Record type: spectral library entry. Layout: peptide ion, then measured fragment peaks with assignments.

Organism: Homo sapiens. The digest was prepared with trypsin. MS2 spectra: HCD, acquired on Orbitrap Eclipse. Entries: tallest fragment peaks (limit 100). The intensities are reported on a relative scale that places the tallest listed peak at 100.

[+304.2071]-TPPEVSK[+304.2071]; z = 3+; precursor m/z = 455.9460
| 110.071 | 2 |
| 181.612 | 3 |
| 189.637 | 2 |
| 194.629 | 1 |
| 195.113 | 4 | <internal-PP>
| 199.108 | 2 | <internal-PE-28>
| 227.102 | 6 | <internal-PE>
| 229.158 | 1 |
| 230.148 | 2 |
| 230.170 | 6 |
| 233.180 | 3 |
| 238.163 | 8 |
| 243.156 | 6 |
| 248.193 | 2 |
| 251.204 | 1 |
| 252.161 | 4 |
| 269.679 | 1 | <y(2)^2+>
| 296.160 | 3 |
| 305.214 | 13 | <cleaved tag>
| 323.225 | 2 |
| 324.155 | 11 | <internal-PPE>
| 334.241 | 1 |
| 362.236 | 12 |
| 362.272 | 3 |
| 378.267 | 9 | <a(1)>
| 388.251 | 21 |
| 388.288 | 2 |
| 395.229 | 1 |
| 405.259 | 5 |
| 406.262 | 100 | <b(1)>
| 419.257 | 1 |
| 441.314 | 3 |
| 450.317 | 1 |
| 451.320 | 23 | <y(1)>
| 459.288 | 2 |
| 476.278 | 2 |
| 485.304 | 2 | <b(2)-18>
| 503.314 | 2 | <b(2)>
| 520.341 | 1 | <y(2)-18>
| 537.349 | 2 |
| 538.352 | 43 | <y(2)>
| 552.367 | 1 |
| 637.420 | 9 | <y(3)>
| 701.414 | 5 | <a(4)>
| 729.409 | 19 | <b(4)>
| 748.451 | 2 | <y(4)-18>
| 766.462 | 2 | <y(4)>
Assignment confidence: firm

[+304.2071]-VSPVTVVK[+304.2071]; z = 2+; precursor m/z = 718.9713
| 110.071 | 7 |
| 112.520 | 5 |
| 112.537 | 6 |
| 112.542 | 4 |
| 112.554 | 4 |
| 112.582 | 5 |
| 118.683 | 4 |
| 118.686 | 4 |
| 118.701 | 4 |
| 118.730 | 3 |
| 118.756 | 4 |
| 118.807 | 4 |
| 125.367 | 4 |
| 125.370 | 4 |
| 125.386 | 3 |
| 125.439 | 5 |
| 140.632 | 4 |
| 140.700 | 4 |
| 149.243 | 4 |
| 149.285 | 5 |
| 169.098 | 4 |
| 175.119 | 8 |
| 180.377 | 4 |
| 180.629 | 5 |
| 181.608 | 37 |
| 181.615 | 10 |
| 193.302 | 4 |
| 197.128 | 4 | <internal-PV>
| 201.123 | 4 | <internal-VT>
| 207.356 | 4 |
| 230.170 | 42 |
| 231.097 | 4 |
| 232.177 | 12 |
| 233.180 | 18 |
| 248.193 | 6 |
| 280.165 | 7 | <internal-PVT-18>
| 284.160 | 4 | <internal-SPV>
| 287.659 | 4 |
| 298.175 | 7 | <internal-PVT>
| 304.230 | 5 |
| 305.214 | 57 | <cleaved tag>
| 323.225 | 4 |
| 342.130 | 5 |
| 351.239 | 4 |
| 359.168 | 8 |
| 367.197 | 11 |
| 376.287 | 50 | <a(1)>
| 379.234 | 5 |
| 385.208 | 6 | <internal-SPVT>
| 388.287 | 8 |
| 390.303 | 14 |
| 397.244 | 7 | <internal-PVTV>
| 404.282 | 97 | <b(1)>
| 406.261 | 6 |
| 418.298 | 26 |
| 433.272 | 6 |
| 450.316 | 5 |
| 451.319 | 100 | <y(1)>
| 456.172 | 7 |
| 463.319 | 7 | <a(2)>
| 466.265 | 14 |
| 491.314 | 58 | <b(2)>
| 504.346 | 4 |
| 526.366 | 5 |
| 532.341 | 18 |
| 550.387 | 41 | <y(2)>
| 564.403 | 20 |
| 565.334 | 4 |
| 583.344 | 4 |
| 589.293 | 3 |
| 649.456 | 20 | <y(3)>
| 659.440 | 11 | <a(4)>
| 678.354 | 4 |
| 679.430 | 8 |
| 687.434 | 27 | <b(4)>
| 744.456 | 4 |
| 750.503 | 30 | <y(4)>
| 758.430 | 4 |
| 760.491 | 3 | <a(5)>
| 770.473 | 10 | <b(5)-18>
| 788.483 | 24 | <b(5)>
| 808.469 | 4 |
| 849.569 | 5 | <y(5)>
| 859.556 | 6 | <a(6)>
| 869.540 | 14 | <b(6)-18>
| 873.462 | 24 |
| 887.549 | 24 | <b(6)>
| 905.522 | 16 |
| 946.622 | 30 | <y(6)>
| 986.618 | 15 | <b(7)>
| 1019.562 | 8 |
| 1033.578 | 4 |
| 1033.655 | 27 | <y(7)>
| 1275.809 | 6 |
| 1276.712 | 10 |
| 1276.795 | 18 |
| 1279.712 | 4 |
| 1279.805 | 19 |
| 1281.716 | 4 |
| 1282.721 | 5 |
Assignment confidence: firm

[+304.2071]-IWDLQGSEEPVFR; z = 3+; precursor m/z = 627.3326
| 110.071 | 9 |
| 120.080 | 63 | <F immonium>
| 148.834 | 6 |
| 148.843 | 8 |
| 148.848 | 10 |
| 148.853 | 10 |
| 148.857 | 23 |
| 148.862 | 32 |
| 148.867 | 18 |
| 148.872 | 10 |
| 148.877 | 13 |
| 148.881 | 7 |
| 148.886 | 7 |
| 156.076 | 14 |
| 159.091 | 20 | <W immonium>
| 169.133 | 7 |
| 175.118 | 16 | <y(1)>
| 181.607 | 12 |
| 181.614 | 26 |
| 187.086 | 7 |
| 199.070 | 6 |
| 217.081 | 5 |
| 226.118 | 14 |
| 229.117 | 6 |
| 230.169 | 16 |
| 233.164 | 5 |
| 233.179 | 6 |
| 249.122 | 10 |
| 259.091 | 5 |
| 277.117 | 13 |
| 285.085 | 7 |
| 290.147 | 11 |
| 305.159 | 6 | <y(2)-17>
| 305.213 | 26 | <cleaved tag>
| 332.691 | 5 |
| 381.199 | 15 |
| 385.229 | 6 |
| 386.747 | 10 |
| 388.286 | 10 |
| 390.205 | 9 |
| 390.302 | 15 | <a(1)>
| 395.761 | 9 |
| 404.281 | 9 |
| 418.297 | 44 | <b(1)>
| 419.256 | 13 |
| 428.253 | 7 |
| 442.250 | 12 |
| 451.318 | 53 |
| 454.733 | 7 |
| 468.276 | 10 |
| 501.279 | 6 | <y(4)-17>
| 501.786 | 10 |
| 515.749 | 13 | <y(9)-18^2+>
| 515.784 | 10 |
| 517.365 | 7 |
| 518.307 | 50 | <y(4)>
| 531.381 | 7 |
| 544.295 | 33 |
| 548.371 | 11 |
| 562.348 | 7 |
| 564.402 | 16 |
| 565.361 | 31 |
| 579.286 | 20 |
| 586.839 | 15 |
| 590.345 | 8 |
| 600.835 | 10 |
| 604.374 | 11 | <b(2)>
| 621.359 | 10 |
| 635.403 | 5 |
| 647.349 | 20 | <y(5)>
| 675.432 | 12 |
| 676.394 | 6 |
| 676.437 | 12 |
| 692.370 | 12 |
| 694.403 | 20 |
| 702.376 | 11 |
| 704.381 | 6 |
| 719.402 | 100 | <b(3)>
| 743.401 | 9 |
| 758.384 | 5 | <y(6)-18>
| 761.390 | 31 |
| 769.386 | 7 |
| 776.391 | 10 | <y(6)>
| 779.401 | 20 |
| 789.511 | 9 |
| 832.484 | 26 | <b(4)>
| 838.460 | 22 |
| 841.470 | 17 |
| 863.421 | 11 | <y(7)>
| 898.473 | 14 |
| 908.459 | 10 |
| 920.443 | 65 | <y(8)>
| 926.469 | 36 |
| 977.502 | 7 |
| 1026.512 | 8 |
| 1027.512 | 9 |
| 1031.481 | 6 | <y(9)-17>
| 1039.551 | 5 |
| 1048.500 | 9 | <y(9)>
| 1089.537 | 6 |
Assignment confidence: firm

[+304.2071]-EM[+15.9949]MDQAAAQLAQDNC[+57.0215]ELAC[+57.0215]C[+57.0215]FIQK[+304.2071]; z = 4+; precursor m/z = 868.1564
| 120.080 | 11 | <F immonium>
| 136.075 | 5 |
| 138.054 | 12 |
| 139.049 | 3 |
| 143.081 | 5 |
| 168.065 | 3 |
| 175.118 | 3 |
| 178.064 | 6 |
| 181.611 | 26 |
| 200.102 | 9 |
| 204.086 | 6 |
| 230.169 | 8 |
| 233.179 | 4 |
| 242.149 | 3 |
| 244.092 | 9 |
| 247.074 | 5 |
| 271.139 | 5 | <internal-QAA>
| 274.091 | 7 |
| 275.080 | 3 |
| 280.110 | 8 |
| 281.186 | 5 |
| 281.678 | 5 | <y(2)-17^2+>
| 290.079 | 6 |
| 290.192 | 3 | <y(2)^2+>
| 291.149 | 6 |
| 296.159 | 3 |
| 301.095 | 4 |
| 305.213 | 11 | <cleaved tag>
| 313.185 | 4 | <internal-AQL>
| 321.067 | 6 |
| 341.108 | 3 |
| 356.669 | 4 |
| 358.134 | 3 | <internal-QDN>
| 377.126 | 3 |
| 382.183 | 5 |
| 387.712 | 4 |
| 388.286 | 7 |
| 404.121 | 3 | <internal-NC[+57.0215]E>
| 414.182 | 27 |
| 418.297 | 3 |
| 420.240 | 3 |
| 422.695 | 11 |
| 428.139 | 4 |
| 429.171 | 3 | <internal-AQDN>
| 434.255 | 11 | <b(1)>
| 450.315 | 3 |
| 451.318 | 65 | <y(1)>
| 451.343 | 3 |
| 452.281 | 3 |
| 464.213 | 3 |
| 468.135 | 7 | <internal-C[+57.0215]C[+57.0215]F>
| 469.205 | 3 |
| 469.698 | 3 |
| 478.211 | 41 |
| 481.731 | 5 |
| 504.724 | 8 |
| 505.218 | 4 |
| 513.229 | 4 |
| 513.730 | 100 |
| 519.148 | 3 | <internal-DNC[+57.0215]E>
| 522.354 | 3 |
| 539.172 | 4 | <internal-AC[+57.0215]C[+57.0215]F>
| 549.248 | 25 | <internal-C[+57.0215]FIQ>
| 561.367 | 6 | <y(2)-18>
| 562.350 | 19 | <y(2)-17>
| 579.376 | 55 | <y(2)>
| 581.290 | 23 | <b(2)>
| 584.767 | 11 |
| 599.345 | 3 |
| 630.181 | 3 |
| 648.796 | 3 |
| 671.402 | 8 |
| 692.460 | 25 | <y(3)>
| 705.338 | 14 |
| 712.331 | 13 | <b(3)>
| 763.358 | 5 | <b(4)-64>
| 769.451 | 3 |
| 797.436 | 5 |
| 804.401 | 11 |
| 814.304 | 3 |
| 827.357 | 18 | <b(4)>
| 831.327 | 4 |
| 839.528 | 11 | <y(4)>
| 891.419 | 4 | <b(5)-64>
| 955.415 | 13 | <b(5)>
| 962.452 | 9 | <b(6)-64>
| 974.963 | 7 |
| 999.557 | 12 | <y(5)>
| 1026.450 | 19 | <b(6)>
| 1033.492 | 5 | <b(7)-64>
| 1097.488 | 17 | <b(7)>
| 1104.525 | 3 | <b(8)-64>
| 1159.586 | 12 | <y(6)>
| 1168.524 | 11 | <b(8)>
| 1230.625 | 10 | <y(7)>
| 1232.587 | 5 | <b(9)-64>
| 1241.554 | 3 |
| 1296.584 | 13 | <b(9)>
| 1409.667 | 6 | <b(10)>
| 1480.700 | 4 | <b(11)>
Assignment confidence: firm